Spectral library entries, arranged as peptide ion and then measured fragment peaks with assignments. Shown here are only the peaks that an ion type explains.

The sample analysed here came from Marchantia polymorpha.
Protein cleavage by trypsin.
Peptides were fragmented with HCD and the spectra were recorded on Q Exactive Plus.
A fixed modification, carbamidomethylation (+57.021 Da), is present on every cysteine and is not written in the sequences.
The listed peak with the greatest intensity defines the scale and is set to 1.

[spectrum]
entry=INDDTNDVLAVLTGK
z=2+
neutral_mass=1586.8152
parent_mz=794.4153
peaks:
#1 129.102: 0.28 y1-H2O
#2 130.087: 0.16 y1-NH3
#3 147.113: 0.25 y1
#4 171.113: 0.11 AV internal
#5 186.124: 0.07 y2-H2O
#6 187.145: 0.09 LT-CO internal
#7 197.129: 0.07 LT-H2O internal
#8 200.140: 0.15 a2
#9 204.135: 0.41 y2
#10 211.108: 0.19 b2-NH3
#11 215.139: 0.09 LT internal
#12 228.135: 0.62 b2
#13 230.078: 0.20 ND internal
#14 305.182: 0.74 y3
#15 332.109: 0.08 DDT internal
#16 343.163: 0.29 b3
#17 345.106: 0.19 NDD internal
#18 399.224: 0.07 DVLA internal
#19 418.266: 1.00 y4
#20 441.160: 0.10 b4-NH3
#21 446.152: 0.14 NDDT internal
#22 458.195: 0.17 b4
#23 517.336: 0.43 y5
#24 541.224: 0.08 b5-H2O
#25 588.369: 0.52 y6
#26 701.458: 0.70 y7
#27 771.281: 0.10 b7-NH3
#28 800.531: 0.29 y8
#29 870.345: 0.13 b8-NH3
#30 915.554: 0.32 y9
#31 1029.593: 0.50 y10
#32 1130.637: 0.42 y11
#33 1245.674: 0.28 y12
#34 1360.697: 0.61 y13
#35 1474.732: 0.18 y14
Match probability: 0.99

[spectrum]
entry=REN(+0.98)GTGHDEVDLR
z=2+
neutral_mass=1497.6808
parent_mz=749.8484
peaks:
#1 175.119: 0.14 y1
#2 286.150: 0.06 b2
#3 288.202: 1.00 y2
#4 384.152: 0.03 b3-NH3
#5 401.177: 0.47 b3
#6 606.252: 0.08 b11++
#7 631.342: 0.10 y5
#8 654.280: 0.03 b12-NH3++
#9 662.797: 0.03 b12++
#10 740.838: 0.10 precursor-H2O++
#11 741.338: 0.20 precursor-NH3++
#12 753.328: 0.03 b7
#13 868.354: 0.10 b8
#14 1098.516: 0.28 y10
#15 1194.455: 0.04 b11-NH3
#16 1211.491: 0.51 b11
#17 1324.577: 0.04 b12
Match probability: 0.99